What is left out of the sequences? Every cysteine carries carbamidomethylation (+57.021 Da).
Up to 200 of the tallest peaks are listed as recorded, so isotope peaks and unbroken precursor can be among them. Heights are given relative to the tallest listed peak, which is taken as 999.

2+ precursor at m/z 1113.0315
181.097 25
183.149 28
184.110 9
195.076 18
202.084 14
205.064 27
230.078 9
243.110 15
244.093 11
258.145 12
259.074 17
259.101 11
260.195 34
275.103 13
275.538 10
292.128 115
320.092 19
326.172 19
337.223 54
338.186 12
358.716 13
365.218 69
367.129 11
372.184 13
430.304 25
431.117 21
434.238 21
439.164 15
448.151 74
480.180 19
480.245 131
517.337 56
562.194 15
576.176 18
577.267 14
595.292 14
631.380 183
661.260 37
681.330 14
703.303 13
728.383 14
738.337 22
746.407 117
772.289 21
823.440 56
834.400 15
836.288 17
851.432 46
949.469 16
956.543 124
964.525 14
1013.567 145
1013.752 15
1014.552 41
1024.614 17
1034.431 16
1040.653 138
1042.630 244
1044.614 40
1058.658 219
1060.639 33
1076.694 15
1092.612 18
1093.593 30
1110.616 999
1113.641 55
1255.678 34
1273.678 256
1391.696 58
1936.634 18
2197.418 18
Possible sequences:
1. YQM(ox)GDQNVYPGPIDNSGLLK - 0.99
Modifications: oxidation on M3
Theoretical neutral mass: 2224.0470 Da
Precursor error: +0.6 ppm
Matched intensity: 63%
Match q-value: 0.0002
Protein match: Ubiquitin carboxyl-terminal hydrolase 15 (USP15, Q9Y4E8)
Protein positions: 53-72
Organism: Homo sapiens
Observed mass: 2224.048 Da
Labelled peaks: y11 = 1110.62 | y12 = 1273.68 | y6 = 631.38 | y10 = 1013.57 | internal PGPID = 480.25 | y9 = 956.54 | y7 = 746.41 | b2 = 292.13 | internal QM(ox)GD = 448.15 | internal PGPI = 365.22 | y5 = 517.34 | y2 = 260.20 | y12-H2O = 1255.68 | y11-NH3 = 1093.59 | internal M(ox)G = 205.06 | y4 = 430.30 | internal PID = 326.17 | internal M(ox)GD = 320.09 | y11-H2O = 1092.61 | b7-NH3 = 836.29 | internal QN = 243.11 | b3 = 439.16 | y7-H2O = 728.38 | internal NS = 202.08 | b2-NH3 = 275.10 | internal SGL = 258.15 | internal DQ = 244.09 | internal DN = 230.08

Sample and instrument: The origin of the sample is Homo sapiens. Recorded for this sample: strain: SupT1; material: Flag immunoprecipitate from cell lysate. Proteolysis was carried out with trypsin. Acquired on Q Exactive. These are deconvoluted peaks, so an ion of higher charge, the precursor included, can appear at its 1+ m/z.